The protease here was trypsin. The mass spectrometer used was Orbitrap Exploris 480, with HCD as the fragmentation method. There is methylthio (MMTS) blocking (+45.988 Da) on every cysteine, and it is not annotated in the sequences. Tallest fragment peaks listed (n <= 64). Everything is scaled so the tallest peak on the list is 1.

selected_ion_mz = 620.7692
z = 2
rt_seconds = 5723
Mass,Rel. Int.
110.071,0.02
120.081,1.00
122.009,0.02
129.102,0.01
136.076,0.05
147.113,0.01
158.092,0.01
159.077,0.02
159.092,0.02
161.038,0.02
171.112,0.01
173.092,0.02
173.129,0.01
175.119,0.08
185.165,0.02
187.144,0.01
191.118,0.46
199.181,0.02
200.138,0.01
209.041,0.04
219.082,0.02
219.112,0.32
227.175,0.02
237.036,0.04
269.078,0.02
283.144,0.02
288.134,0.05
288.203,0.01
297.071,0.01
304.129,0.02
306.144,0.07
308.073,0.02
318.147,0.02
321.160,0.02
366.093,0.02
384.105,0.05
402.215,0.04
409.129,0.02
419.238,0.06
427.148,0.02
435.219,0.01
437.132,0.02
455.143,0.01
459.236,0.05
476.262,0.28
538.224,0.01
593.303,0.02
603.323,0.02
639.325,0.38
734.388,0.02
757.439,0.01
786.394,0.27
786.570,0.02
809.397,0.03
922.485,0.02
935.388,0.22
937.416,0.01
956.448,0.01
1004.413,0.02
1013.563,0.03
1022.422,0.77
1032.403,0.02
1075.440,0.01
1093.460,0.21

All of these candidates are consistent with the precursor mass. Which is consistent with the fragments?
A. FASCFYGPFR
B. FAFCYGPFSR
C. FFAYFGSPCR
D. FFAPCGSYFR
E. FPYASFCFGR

Answer: A
The number of matched b and y ions is 11 for A, 4 for B, 2 for C, 2 for D and 2 for E.

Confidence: 99%
Matched peaks: 120.081 [Imm-F]; 136.076 [Imm-Y]; 158.092 [y1-NH3]; 159.077 [int. AS]; 175.119 [y1]; 191.118 [a2]; 209.041 [int. SC-CO]; 219.112 [b2]; 237.036 [int. SC]; 269.078 [int. CF-CO]; 288.134 [b3-H2O]; 297.071 [int. CF]; 306.144 [b3]; 308.073 [int. ASC]; 318.147 [int. YGP]; 366.093 [int. SCF-H2O]; 384.105 [int. SCF]; 402.215 [y3-NH3]; 419.238 [y3]; 427.148 [a4]; 437.132 [b4-H2O]; 455.143 [b4]; 459.236 [y4-NH3]; 476.262 [y4]; 538.224 [y9-H2O^2]; 639.325 [y5]; 786.394 [y6]; 935.388 [y7]; 1004.413 [y8-H2O]; 1022.422 [y8]; 1075.440 [y9-H2O]; 1093.460 [y9]